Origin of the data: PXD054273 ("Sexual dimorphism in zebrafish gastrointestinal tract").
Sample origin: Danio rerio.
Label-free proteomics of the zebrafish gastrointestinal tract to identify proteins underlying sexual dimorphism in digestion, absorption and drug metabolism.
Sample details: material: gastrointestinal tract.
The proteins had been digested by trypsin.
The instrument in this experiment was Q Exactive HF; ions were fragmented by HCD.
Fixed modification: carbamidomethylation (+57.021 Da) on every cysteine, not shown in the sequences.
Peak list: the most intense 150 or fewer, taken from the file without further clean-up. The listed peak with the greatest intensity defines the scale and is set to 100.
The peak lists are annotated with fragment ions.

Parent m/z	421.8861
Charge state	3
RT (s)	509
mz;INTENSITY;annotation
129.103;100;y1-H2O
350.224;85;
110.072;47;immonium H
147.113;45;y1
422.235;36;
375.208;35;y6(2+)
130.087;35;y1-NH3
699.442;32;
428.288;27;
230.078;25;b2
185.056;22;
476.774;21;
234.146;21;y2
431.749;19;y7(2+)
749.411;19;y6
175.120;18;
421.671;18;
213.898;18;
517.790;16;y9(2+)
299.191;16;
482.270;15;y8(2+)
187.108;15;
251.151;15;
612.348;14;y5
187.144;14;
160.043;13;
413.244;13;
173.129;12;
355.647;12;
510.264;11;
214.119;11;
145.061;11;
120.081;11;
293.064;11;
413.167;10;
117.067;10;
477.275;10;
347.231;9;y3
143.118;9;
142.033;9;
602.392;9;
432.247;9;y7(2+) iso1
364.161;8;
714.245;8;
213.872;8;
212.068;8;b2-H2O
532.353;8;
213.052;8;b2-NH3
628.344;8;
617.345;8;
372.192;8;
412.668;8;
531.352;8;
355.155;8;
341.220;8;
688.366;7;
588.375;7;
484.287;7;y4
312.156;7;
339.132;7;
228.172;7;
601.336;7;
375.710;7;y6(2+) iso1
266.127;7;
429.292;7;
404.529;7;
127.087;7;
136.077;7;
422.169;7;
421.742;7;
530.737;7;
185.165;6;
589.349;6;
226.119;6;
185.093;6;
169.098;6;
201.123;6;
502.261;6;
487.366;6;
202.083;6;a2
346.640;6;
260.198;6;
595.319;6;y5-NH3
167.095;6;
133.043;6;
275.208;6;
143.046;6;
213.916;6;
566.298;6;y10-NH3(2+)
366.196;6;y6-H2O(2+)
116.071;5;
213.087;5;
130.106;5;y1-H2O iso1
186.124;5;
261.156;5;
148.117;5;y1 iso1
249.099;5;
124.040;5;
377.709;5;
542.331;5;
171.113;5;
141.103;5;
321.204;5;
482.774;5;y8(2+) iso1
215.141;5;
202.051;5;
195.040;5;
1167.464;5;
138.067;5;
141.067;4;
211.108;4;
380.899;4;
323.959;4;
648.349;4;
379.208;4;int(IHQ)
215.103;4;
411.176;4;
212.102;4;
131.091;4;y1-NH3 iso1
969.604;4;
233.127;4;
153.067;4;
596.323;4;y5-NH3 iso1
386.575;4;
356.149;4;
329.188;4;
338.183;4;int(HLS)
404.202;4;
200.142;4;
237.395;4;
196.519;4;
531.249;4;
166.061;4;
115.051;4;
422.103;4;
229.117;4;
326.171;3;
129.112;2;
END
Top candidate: DNATIHQHLSK
Assignment confidence: 0.99
PTMs: none | Intensity explained: 34% | Bond coverage: 9 of 10 | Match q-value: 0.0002 | Protein: Lipid droplet-associated hydrolase (ldah, B3DII8) | Position in protein: 297-307 | Neutral mass: 1262.636 Da | Order not fixed by the main ion series: D1-N2